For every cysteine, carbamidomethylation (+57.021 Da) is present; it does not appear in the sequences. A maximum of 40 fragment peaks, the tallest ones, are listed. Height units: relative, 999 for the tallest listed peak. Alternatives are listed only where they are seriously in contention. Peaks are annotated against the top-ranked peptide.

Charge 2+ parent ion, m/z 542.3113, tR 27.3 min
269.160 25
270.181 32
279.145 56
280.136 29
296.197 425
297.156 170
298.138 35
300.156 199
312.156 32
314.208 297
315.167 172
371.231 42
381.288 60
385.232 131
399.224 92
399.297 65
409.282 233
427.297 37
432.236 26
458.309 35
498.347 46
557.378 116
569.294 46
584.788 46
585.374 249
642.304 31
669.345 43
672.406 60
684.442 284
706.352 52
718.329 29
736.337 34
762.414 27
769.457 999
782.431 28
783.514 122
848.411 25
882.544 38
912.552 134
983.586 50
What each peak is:
458.31: y4
557.38: y5 +V
672.41: y6 +D
769.46: y7 +P
385.23: y7²⁺
882.54: y8 +I
315.17: b3 +NSI
297.16: b3-H2O
298.14: b3-NH3
312.16: internal PDV
Best candidate: NSIPDVILGR (prob. 0.99)
Chemical formula: C47H82N14O15
Share of listed intensity explained: 38%
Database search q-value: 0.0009
Source protein: Vegetative protein (MXAN_3496, Q1D6N3)
Species: Myxococcus xanthus
Neutral mass: 1082.608 Da
Termini: one end was not made by the enzyme
Order not fixed by the main ion series: N1-S2, I7-R10

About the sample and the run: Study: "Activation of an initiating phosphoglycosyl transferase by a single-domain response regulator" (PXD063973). The analysed material came from Myxococcus xanthus DK 1622. Sample details: strain: DK1622 background; material: cells. The peptides come from proteins digested with trypsin. Which instrument and fragmentation? Orbitrap Exploris 480 and HCD.